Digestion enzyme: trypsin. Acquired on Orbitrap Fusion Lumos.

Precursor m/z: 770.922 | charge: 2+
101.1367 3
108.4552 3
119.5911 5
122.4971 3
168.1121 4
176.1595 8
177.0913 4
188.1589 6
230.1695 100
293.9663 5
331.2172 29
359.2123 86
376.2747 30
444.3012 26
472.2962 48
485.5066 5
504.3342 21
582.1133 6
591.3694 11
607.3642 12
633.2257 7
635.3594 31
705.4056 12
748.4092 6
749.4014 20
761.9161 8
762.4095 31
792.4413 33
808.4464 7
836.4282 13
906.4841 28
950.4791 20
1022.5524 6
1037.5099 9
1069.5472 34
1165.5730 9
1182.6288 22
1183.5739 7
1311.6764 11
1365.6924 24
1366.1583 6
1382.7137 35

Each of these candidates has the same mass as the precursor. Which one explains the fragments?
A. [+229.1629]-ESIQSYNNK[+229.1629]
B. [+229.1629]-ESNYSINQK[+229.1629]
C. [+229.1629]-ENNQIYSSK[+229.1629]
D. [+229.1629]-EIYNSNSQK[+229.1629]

Candidate D, [+229.1629]-EIYNSNSQK[+229.1629]. b and y ion matches: 4 for A, 6 for B, 4 for C and 16 for D.

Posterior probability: 99%
Interpreted peaks: 230.1695 -> intact tag, 359.2123 -> b1, 472.2962 -> b2, 1069.5472 -> y7, 792.4413 -> y5, 762.4095 -> p-NH3^2, 635.3594 -> b3, 376.2747 -> y1, 331.2172 -> a1, 906.4841 -> y6, 444.3012 -> a2, 1182.6288 -> y8, 504.3342 -> y2, 950.4791 -> b6, 749.4014 -> b4, 836.4282 -> b5, 705.4056 -> y4, 607.3642 -> a3, 591.3694 -> y3, 1037.5099 -> b7, 1165.5730 -> b8, 761.9161 -> p-H2O^2